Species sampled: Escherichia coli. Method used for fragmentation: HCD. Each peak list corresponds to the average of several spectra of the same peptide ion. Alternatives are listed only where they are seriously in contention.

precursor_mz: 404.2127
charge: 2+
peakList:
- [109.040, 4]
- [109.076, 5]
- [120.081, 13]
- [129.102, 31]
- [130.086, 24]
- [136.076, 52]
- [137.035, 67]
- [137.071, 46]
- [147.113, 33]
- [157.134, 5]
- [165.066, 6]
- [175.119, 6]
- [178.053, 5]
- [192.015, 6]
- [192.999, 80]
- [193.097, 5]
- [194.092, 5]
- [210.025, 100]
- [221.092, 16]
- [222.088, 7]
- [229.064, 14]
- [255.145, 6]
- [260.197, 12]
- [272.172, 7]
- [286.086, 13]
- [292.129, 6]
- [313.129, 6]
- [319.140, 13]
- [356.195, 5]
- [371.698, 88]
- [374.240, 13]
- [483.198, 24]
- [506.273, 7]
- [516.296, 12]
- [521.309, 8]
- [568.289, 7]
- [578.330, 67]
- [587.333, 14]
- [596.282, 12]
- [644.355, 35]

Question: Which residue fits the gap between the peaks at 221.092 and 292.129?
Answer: With a residue mass of 71.037, alanine (A) matches the gap of 71.037.

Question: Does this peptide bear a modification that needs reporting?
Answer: No reportable modification.

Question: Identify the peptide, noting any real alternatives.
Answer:
  YGALMPR (99%)

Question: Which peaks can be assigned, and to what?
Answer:
Y immonium: 136.08
y1: 175.12
a2: 193.10
b2: 221.09
y2-NH3: 255.15
y2: 272.17
b3: 292.13
y4: 516.30
y5: 587.33
y6: 644.36

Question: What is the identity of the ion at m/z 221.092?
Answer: At m/z 221.092: b2, corresponding to the first 2 residues (YG), charge 1+.